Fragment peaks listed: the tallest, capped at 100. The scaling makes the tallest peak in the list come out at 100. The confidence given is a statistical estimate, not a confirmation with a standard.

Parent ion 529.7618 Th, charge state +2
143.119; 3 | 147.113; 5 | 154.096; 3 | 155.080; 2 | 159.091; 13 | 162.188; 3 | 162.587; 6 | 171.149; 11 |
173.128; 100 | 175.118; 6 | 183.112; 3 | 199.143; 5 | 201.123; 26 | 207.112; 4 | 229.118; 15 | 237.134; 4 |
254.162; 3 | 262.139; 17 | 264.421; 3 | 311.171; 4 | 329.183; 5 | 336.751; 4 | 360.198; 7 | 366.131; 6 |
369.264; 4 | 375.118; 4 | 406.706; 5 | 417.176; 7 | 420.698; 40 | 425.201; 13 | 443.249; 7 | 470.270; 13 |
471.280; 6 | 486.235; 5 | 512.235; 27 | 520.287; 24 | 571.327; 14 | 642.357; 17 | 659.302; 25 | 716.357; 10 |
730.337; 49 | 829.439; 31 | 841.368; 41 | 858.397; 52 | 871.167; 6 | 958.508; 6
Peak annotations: y1 147.113, y2 262.139, y3 425.201, y4 512.235, y5 659.302, y6 730.337, y7 858.397, b2 201.123, b3 329.183, y7-NH3 841.368, y7-H2O++ 420.698, b2-H2O 183.112, b3-H2O 311.171, a2 173.128, int(SYD) 366.131
Putative peptide: SLQAFSYDK
Posterior probability: 99%
Could also be: none
PTMs: none | Formula: C48H71N11O16 | Explained intensity: 62% | Bond coverage: 7 of 8 | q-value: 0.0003 | From protein: Ribosome production factor 2 homolog (AT9943_LOCUS11865, A0A7G2EKV3) | Organism: Arabidopsis thaliana | Precursor neutral mass: 1057.509 Da

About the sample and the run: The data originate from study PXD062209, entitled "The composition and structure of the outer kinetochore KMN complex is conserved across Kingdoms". Source organism: Arabidopsis thaliana. Recorded for this sample: material: cell suspension culture; extract: GSrhino affinity purification, on-bead digest. Proteolytic enzyme: trypsin. The mass spectrometer used for acquisition was Q Exactive.